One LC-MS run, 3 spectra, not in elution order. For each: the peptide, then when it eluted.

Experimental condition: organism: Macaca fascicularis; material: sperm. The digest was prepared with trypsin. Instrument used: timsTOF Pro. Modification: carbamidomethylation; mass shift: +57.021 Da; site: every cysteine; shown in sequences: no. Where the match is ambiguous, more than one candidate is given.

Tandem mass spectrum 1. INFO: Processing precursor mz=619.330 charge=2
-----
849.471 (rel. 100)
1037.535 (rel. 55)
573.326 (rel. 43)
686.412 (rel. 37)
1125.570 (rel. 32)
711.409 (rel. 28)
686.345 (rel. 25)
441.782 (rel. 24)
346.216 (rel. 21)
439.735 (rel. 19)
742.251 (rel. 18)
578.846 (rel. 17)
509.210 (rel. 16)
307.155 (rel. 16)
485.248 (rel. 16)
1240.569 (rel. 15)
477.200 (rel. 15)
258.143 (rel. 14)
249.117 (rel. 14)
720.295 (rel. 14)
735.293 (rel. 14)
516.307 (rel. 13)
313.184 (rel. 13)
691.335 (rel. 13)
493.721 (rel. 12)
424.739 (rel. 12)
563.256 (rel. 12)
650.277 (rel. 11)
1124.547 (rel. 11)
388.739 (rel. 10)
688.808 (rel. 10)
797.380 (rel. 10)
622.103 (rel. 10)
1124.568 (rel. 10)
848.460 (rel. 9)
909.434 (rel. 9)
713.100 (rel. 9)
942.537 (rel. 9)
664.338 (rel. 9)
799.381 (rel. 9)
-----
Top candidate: ISGMYLGEIVR
How sure: 0.99
Identified fragments: {"849.47": "y7+", "1037.54": "y9+", "573.33": "y5+", "686.41": "y6+", "258.14": "b3+", "516.31": "y4+", "1124.57": "y10+"}
Eluted at 54.1 min

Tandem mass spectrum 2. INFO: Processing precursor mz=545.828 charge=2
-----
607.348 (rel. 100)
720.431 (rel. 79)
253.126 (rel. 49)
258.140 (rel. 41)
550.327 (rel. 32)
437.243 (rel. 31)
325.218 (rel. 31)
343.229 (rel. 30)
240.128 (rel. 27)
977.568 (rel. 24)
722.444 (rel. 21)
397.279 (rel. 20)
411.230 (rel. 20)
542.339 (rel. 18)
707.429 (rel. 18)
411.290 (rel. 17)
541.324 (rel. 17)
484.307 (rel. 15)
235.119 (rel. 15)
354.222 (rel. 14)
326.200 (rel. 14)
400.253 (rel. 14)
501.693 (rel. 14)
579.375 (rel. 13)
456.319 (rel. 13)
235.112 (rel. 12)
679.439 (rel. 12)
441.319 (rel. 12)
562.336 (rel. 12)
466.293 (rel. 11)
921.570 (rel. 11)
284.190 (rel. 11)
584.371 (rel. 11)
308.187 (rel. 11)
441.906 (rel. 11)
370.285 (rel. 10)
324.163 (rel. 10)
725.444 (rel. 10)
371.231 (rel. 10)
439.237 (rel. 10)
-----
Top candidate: IGSLLGLLAPH
How sure: 0.99
Identified fragments: {"607.35": "y6+", "720.43": "y7+", "253.13": "y2+", "258.14": "b3+", "550.33": "y5+", "437.24": "y4+", "343.23": "a4+", "240.13": "b3-H2O+", "977.57": "y10+", "397.28": "internal-LLGL", "541.32": "b6+", "484.31": "b5+", "466.29": "b5-H2O+", "324.16": "y3+", "371.23": "b4+"}
Eluted at 68.1 min

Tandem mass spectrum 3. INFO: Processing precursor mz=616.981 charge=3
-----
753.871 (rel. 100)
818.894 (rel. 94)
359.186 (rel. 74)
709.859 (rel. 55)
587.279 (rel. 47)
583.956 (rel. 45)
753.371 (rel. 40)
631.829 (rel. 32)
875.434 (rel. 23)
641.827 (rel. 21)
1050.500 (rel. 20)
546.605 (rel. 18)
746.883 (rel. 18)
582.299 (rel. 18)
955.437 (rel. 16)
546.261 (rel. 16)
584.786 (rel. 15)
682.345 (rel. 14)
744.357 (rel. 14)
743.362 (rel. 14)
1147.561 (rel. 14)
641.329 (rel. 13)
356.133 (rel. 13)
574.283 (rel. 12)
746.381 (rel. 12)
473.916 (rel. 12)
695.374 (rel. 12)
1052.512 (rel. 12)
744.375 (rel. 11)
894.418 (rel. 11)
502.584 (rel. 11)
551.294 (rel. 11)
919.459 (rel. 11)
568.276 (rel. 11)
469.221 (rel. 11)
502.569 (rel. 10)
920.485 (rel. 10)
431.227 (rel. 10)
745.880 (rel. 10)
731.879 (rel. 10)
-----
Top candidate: VLMSHLGRPDGVPMPDK
How sure: 0.99
Identified fragments: {"818.89": "y15++", "359.19": "y3+", "709.86": "y13++", "587.28": "y5+", "583.96": "y16+++", "753.37": "y14++", "631.83": "b12++", "875.43": "y16++", "746.88": "b14++ 2nd isotope", "582.30": "b11++", "955.44": "y9+", "546.26": "y15+++", "584.79": "y11++", "743.36": "y7+", "641.33": "y12++", "356.13": "internal-MSH", "746.38": "b14++ isotope", "744.38": "y14-H2O++", "502.58": "y14+++", "568.28": "b5+", "469.22": "y9-H2O++", "431.23": "b4+", "745.88": "b14++"}
Eluted at 36.9 min